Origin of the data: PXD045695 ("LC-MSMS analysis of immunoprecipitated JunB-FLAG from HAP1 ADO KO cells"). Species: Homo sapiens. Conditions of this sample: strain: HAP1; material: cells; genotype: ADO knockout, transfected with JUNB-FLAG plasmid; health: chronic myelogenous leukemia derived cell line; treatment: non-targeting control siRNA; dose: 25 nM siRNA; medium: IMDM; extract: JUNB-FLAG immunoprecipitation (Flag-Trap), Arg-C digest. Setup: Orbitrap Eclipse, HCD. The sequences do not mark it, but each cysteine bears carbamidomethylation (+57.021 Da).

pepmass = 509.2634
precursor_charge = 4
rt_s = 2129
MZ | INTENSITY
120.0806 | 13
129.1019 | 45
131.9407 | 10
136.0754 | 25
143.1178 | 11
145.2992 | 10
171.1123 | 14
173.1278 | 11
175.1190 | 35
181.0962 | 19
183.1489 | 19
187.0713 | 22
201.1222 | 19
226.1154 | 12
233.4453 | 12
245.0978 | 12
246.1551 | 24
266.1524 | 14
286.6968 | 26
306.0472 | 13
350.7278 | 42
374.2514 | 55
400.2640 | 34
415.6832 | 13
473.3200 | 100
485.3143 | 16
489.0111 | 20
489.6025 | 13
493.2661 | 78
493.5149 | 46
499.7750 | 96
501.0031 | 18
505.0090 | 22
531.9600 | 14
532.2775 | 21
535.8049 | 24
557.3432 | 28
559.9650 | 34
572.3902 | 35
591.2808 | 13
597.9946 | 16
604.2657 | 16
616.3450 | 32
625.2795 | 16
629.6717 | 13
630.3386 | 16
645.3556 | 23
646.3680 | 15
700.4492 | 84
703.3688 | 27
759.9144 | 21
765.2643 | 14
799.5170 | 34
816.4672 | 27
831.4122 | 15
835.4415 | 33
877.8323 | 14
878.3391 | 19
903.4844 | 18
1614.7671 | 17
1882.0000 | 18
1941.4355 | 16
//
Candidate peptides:
1) M(+15.99)PLCDKCGSGIVGAVVKAR (0.99)
Formula: C84H148N26O26S3
Calculated monoisotopic mass: 2033.0220 Da
Mass error: +1.2 ppm
Intensity explained: 44%
Bond coverage: 11 of 18
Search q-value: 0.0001
Protein's organism: Homo sapiens
What each peak is: 175.1190 y(1) | 181.0962 b(2)-CH4SO | 245.0978 b(2) | 246.1551 y(2) | 286.6968 y(5) 2+ | 350.7278 y(7) 2+ | 374.2514 y(3) | 400.2640 y(8) 2+ | 473.3200 y(4) | 485.3143 y(10) 2+ | 493.2661 precursor-CH4SO 4+ | 493.5149 precursor-CH4SO 4+ iso1 | 505.0090 precursor-NH3 4+ | 557.3432 y(12) 2+ | 572.3902 y(5) | 629.6717 y(18) 3+ | 700.4492 y(7) | 799.5170 y(8)